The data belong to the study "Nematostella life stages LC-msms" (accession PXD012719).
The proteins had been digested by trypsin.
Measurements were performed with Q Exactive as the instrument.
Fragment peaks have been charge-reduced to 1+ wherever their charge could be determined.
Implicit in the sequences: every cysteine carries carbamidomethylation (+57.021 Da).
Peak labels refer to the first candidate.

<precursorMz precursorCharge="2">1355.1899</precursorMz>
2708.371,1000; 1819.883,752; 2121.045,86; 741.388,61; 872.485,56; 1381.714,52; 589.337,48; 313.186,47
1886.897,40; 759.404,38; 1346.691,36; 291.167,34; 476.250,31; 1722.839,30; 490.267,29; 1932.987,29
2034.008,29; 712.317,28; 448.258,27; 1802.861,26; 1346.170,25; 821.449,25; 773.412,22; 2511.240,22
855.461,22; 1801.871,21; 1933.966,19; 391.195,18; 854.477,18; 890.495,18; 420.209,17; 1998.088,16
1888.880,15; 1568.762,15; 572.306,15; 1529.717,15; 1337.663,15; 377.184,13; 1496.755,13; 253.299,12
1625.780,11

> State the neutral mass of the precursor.
2708.365 Da, the result of (m/z minus 1.00728) times 2.

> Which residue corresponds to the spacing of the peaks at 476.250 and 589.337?
Subtraction gives 113.087, which matches the residue mass of leucine or isoleucine (L/I) (113.084).

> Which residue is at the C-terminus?
K = lysine.

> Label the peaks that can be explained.
291.167 -> y3 +SGK; 420.209 -> y4 +E; 712.317 -> y6 +YE; 1381.714 -> y12; 1496.755 -> y13 +D; 1625.780 -> y14 +E; 1722.839 -> y15 +P; 1819.883 -> y16 +P; 1932.987 -> y17 +L; 2034.008 -> y18 +T; 2121.045 -> y19 +S; 2511.240 -> y22 +NYL; 313.186 -> b3 +VVN; 476.250 -> b4 +Y; 589.337 -> b5 +L; 890.495 -> b8 +STL; 1998.088 -> b18; 1801.871 -> y16-H2O; 1802.861 -> y16-NH3; 572.306 -> b5-NH3; 759.404 -> b7-H2O; 872.485 -> b8-H2O; 448.258 -> a4; 1346.170 -> parent-H2O++; 1346.691 -> parent-NH3++; 377.184 -> int VNY; 391.195 -> int NYL; 490.267 -> int VNYL

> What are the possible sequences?
VVNYLSTLPPEDRPFGIVYEESGK (almost certain, 99%)

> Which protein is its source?
Uncharacterized protein (NEMVEDRAFT_v1g246312, A7SN52), residues 198 to 221.

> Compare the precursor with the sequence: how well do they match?
The m/z calculates to 1355.1922, so the error is -1.7 ppm.

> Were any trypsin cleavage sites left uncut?
No.

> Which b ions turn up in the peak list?
b3, b4, b5, b8 and b18.